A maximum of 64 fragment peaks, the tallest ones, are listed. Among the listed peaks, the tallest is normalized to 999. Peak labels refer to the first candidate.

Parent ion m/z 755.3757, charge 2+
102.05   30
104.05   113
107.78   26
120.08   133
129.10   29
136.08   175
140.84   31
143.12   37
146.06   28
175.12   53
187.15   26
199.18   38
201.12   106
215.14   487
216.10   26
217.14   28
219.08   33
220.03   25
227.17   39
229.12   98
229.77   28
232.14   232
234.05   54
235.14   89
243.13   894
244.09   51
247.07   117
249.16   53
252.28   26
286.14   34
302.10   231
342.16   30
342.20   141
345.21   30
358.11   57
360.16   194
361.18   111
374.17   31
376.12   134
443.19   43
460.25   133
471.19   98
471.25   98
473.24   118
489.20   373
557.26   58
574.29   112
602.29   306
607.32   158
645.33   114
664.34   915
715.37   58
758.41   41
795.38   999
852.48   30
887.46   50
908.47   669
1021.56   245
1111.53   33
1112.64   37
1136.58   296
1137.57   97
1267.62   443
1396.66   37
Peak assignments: 175.12 = y1 +R, 232.14 = y2 +G, 361.18 = y3 +E, 460.25 = y4 +V, 607.32 = y5 +F, 664.34 = y6 +G, 795.38 = y7 +M, 908.47 = y8 +L, 1021.56 = y9 +L, 1136.58 = y10 +D, 1267.62 = y11 +M, 1396.66 = y12 +E, 243.13 = b2 +IE, 374.17 = b3 +M, 489.20 = b4 +D, 602.29 = b5 +L, 715.37 = b6 +L, 471.19 = b4-H2O, 215.14 = a2, 574.29 = a5, 199.18 = internal LL-CO, 201.12 = internal DL-CO, 219.08 = internal MD-CO, 227.17 = internal LL, 229.12 = internal DL, 247.07 = internal MD, 286.14 = internal VEG, 342.20 = internal DLL, 358.11 = internal EMD-H2O, 360.16 = internal MDL, 376.12 = internal EMD, 473.24 = internal MDLL, 102.05 = imm(E), 104.05 = imm(M), 120.08 = imm(F)
Possible identities:
  IEMDLLMGFVEGR, very strong
Monoisotopic mass: 1508.7367 Da; Precursor mass error: +0.1 ppm; Matched intensity: 83%; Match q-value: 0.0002; Precursor neutral mass: 1508.737 Da

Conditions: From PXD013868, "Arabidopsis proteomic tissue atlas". The sample was obtained from Arabidopsis thaliana. Proteins were cut into peptides with trypsin. Precursors were fragmented using HCD; instrument: Q Exactive HF.